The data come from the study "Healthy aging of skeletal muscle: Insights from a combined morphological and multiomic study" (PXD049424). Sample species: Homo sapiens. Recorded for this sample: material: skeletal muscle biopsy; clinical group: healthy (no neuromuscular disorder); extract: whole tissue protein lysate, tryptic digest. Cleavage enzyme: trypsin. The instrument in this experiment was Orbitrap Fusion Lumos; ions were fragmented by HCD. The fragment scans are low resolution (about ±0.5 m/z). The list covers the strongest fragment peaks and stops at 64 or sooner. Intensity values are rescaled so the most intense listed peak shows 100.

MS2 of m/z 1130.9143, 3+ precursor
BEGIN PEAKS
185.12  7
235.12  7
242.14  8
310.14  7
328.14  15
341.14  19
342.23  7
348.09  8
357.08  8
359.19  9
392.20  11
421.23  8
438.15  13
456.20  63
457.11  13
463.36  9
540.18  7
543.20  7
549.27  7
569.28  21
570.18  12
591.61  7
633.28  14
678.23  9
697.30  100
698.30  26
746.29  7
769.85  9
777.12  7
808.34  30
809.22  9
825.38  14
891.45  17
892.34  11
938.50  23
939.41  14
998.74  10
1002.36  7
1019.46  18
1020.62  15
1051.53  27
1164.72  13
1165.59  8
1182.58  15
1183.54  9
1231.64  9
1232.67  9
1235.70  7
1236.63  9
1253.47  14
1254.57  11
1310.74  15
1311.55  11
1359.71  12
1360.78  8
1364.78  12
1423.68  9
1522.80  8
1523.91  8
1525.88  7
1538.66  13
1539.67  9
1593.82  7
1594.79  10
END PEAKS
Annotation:
m/z 359.19: y3
m/z 456.20: y4
m/z 543.20: y5
m/z 697.30: y7
m/z 825.38: y8
m/z 938.50: y9
m/z 1051.53: y10
m/z 1164.72: y11
m/z 1235.70: y12
m/z 1364.78: y13
m/z 341.14: b3
m/z 1231.64: b11
m/z 1359.71: b12
m/z 1522.80: b13
m/z 1593.82: b14
m/z 808.34: y8-NH3
m/z 421.23: b4-NH3
m/z 185.12: a2
m/z 438.15: b4 or y4-H2O
m/z 457.11: y4 iso1
m/z 698.30: y7 iso1
m/z 809.22: y8-NH3 iso1
m/z 939.41: y9 iso1
m/z 1165.59: y11 iso1
m/z 1360.78: b12 iso1
m/z 1523.91: b13 iso1
Top hit: VLQPPPEQENVQYAGLDFEAILLQPGSPPDK with an M+1 precursor
Estimated confidence: leaning, 80%
Also possible: none of these [doubtful, 20%]
Measured neutral mass: 3389.721 Da (M+1 peak)